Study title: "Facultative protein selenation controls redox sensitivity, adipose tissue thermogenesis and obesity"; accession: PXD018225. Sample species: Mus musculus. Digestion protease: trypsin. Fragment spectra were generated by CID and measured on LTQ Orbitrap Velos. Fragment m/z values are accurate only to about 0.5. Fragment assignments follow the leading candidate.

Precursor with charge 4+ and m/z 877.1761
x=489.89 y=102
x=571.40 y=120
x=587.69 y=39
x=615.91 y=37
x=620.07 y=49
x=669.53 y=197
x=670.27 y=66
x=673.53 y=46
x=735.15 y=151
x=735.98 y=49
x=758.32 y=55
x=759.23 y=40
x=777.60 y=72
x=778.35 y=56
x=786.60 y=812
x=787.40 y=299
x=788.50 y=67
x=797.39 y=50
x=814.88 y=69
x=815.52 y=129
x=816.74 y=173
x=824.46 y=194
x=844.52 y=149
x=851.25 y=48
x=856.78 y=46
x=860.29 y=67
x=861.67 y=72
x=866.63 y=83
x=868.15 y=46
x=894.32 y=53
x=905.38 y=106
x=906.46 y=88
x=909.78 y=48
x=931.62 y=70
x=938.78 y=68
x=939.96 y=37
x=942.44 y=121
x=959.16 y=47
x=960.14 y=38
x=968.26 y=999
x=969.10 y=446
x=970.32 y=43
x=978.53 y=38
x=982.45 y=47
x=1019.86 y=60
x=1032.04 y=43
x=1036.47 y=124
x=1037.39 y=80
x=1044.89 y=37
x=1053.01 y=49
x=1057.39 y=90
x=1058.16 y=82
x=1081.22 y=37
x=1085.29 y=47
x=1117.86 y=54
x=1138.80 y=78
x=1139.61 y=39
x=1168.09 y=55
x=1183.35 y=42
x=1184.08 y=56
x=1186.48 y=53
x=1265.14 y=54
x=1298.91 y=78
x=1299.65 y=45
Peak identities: 758.32 [y(5)]; 905.38 [y(6)]; 1036.47 [y(7)]; 786.60 [y(12)++]; 978.53 [b(4)]; 489.89 [b(4)++]; 571.40 [b(5)++]; 669.53 [b(7)++]; 735.15 [b(8)++]; 816.74 [b(9)++]; 968.26 [b(12)++]; 1081.22 [b(14)++]; 1138.80 [b(15)++]; 824.46 [b(17)+++]; 1037.39 [y(7) isotope]
Ranking: {"(+229.16)-YK(+229.16)VEYPVMYSTDPEN(+0.98)GHMFNC(+125.05)IQR": 0.85}
Formula: C151[13C]8H235N35[15N]2O46S3
Calculated mass: 3504.6558 Da
Precursor mass error: +5.6 ppm
Bonds covered: 11 of 23
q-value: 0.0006
Source protein: Glutathione S-transferase 3, mitochondrial (Mgst3, Q9CPU4)
Species: Mus musculus
Precursor neutral mass: 3504.675 Da